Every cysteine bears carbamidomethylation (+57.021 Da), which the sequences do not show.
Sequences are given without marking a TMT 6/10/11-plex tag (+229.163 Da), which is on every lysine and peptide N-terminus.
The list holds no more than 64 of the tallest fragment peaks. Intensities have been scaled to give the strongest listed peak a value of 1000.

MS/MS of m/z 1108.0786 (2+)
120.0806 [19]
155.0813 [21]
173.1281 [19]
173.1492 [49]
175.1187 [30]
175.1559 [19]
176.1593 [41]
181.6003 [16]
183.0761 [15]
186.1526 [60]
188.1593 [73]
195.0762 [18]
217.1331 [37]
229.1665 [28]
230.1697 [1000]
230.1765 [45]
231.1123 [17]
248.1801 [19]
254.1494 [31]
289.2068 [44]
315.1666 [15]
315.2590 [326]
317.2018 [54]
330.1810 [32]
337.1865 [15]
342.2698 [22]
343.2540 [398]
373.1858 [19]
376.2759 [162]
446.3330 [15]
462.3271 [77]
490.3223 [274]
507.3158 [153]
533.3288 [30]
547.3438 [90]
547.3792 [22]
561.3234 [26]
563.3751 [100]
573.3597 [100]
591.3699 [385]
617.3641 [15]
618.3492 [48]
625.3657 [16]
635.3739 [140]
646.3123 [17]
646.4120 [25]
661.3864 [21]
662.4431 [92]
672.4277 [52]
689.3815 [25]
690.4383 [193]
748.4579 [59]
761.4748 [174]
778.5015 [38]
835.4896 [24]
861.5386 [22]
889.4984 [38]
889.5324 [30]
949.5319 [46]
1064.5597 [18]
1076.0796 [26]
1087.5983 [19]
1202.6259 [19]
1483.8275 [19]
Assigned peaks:
y1+ 376.2759
y2+ 507.3158
y3+ 635.3739
y4+ 748.4579
y5+ 835.4896
y6+ 949.5319
y7+ 1064.5597
b1+ 343.2540
b2+ 490.3223
b3+ 591.3699
b4+ 690.4383
b5+ 761.4748
b6+ 889.5324
y3-H2O+ 617.3641
y3-NH3+ 618.3492
b3-H2O+ 573.3597
b4-H2O+ 672.4277
b8-CH4SO+ 1087.5983
b9-CH4SO+ 1202.6259
a1+ 315.2590
a2+ 462.3271
a3+ 563.3751
a4+ 662.4431
a6+ 861.5386
parent-CH4SO++ 1076.0796
internal NSI 315.1666
imm(F) 120.0806
intact tag 230.1697
Candidate peptides: {"IFTVAQM(ox)DDNSIQMK": "99%"}
Mods: oxidation on M7
Chemical formula: C90[13C]8H161N21[15N]2O30S2
Error: -0.2 ppm
Bonds covered: 13 of 14
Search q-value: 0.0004
Residues whose order the peaks leave open: M7-D8

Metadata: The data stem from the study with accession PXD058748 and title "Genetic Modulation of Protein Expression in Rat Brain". Species of origin: Rattus norvegicus. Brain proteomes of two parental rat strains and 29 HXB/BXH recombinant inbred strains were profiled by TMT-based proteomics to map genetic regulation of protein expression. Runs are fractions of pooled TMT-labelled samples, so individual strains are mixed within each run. Digested with trypsin. Data were collected with HCD fragmentation on Orbitrap Fusion.